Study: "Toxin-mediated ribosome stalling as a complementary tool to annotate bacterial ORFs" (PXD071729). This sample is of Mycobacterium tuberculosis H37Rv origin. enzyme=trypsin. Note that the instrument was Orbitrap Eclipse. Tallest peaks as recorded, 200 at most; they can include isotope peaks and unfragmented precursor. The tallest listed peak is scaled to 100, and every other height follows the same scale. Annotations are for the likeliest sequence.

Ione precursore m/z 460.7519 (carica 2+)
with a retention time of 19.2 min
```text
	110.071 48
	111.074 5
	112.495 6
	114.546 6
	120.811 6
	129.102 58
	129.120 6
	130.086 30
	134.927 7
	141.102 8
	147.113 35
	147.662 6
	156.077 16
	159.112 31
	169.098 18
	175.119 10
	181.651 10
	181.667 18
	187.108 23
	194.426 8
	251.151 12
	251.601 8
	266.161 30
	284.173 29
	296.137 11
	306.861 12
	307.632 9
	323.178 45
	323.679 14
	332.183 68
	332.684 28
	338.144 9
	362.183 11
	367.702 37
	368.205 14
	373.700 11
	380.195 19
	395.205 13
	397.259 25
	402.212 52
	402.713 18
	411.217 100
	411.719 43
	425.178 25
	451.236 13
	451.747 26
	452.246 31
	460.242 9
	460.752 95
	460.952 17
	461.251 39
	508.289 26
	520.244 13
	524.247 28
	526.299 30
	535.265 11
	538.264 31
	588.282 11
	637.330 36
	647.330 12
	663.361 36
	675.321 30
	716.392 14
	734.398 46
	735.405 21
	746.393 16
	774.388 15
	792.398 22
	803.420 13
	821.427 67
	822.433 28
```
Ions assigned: 147.113 y1; 284.173 y2; 397.259 y3; 526.299 y4; 663.361 y5; 332.183 y5++; 734.398 y6; 367.702 y6++; 821.427 y7; 411.217 y7++; 187.108 b2; 395.205 b4; 524.247 b5; 637.330 b6; 774.388 b7; 129.102 y1-H2O; 130.086 y1-NH3; 266.161 y2-H2O; 508.289 y4-H2O; 323.178 y5-H2O++; 716.392 y6-H2O; 803.420 y7-H2O; 402.212 y7-H2O++; 169.098 b2-H2O; 159.112 a2; 746.393 a7; 451.747 parent-H2O++; 460.752 parent++; 251.151 LH internal; 296.137 SAH internal; 338.144 AHE internal; 362.183 HEL-H2O internal; 380.195 HEL internal; 425.178 SAHE internal; 110.071 imm. H; 111.074 imm. H iso1; 323.679 y5-H2O++ iso1; 332.684 y5++ iso1; 368.205 y6++ iso1; 402.713 y7-H2O++ iso1; 411.719 y7++ iso1; 461.251 parent++ iso1; 735.405 y6 iso1; 822.433 y7 iso1
Match: VSAHELHK, 99%
Modifications: none
Elemental formula: C40H65N13O12
Calculated mass: 919.4876 Da
Error: +1.8 ppm
Cleavages seen: 7 of 7
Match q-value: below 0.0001
From protein: Putative acyl-[acyl-carrier-protein] desaturase DesA1 (desA1, P9WNZ7)
Position in protein: 321-328
Organism: Mycobacterium tuberculosis
Residues the ladder does not order: none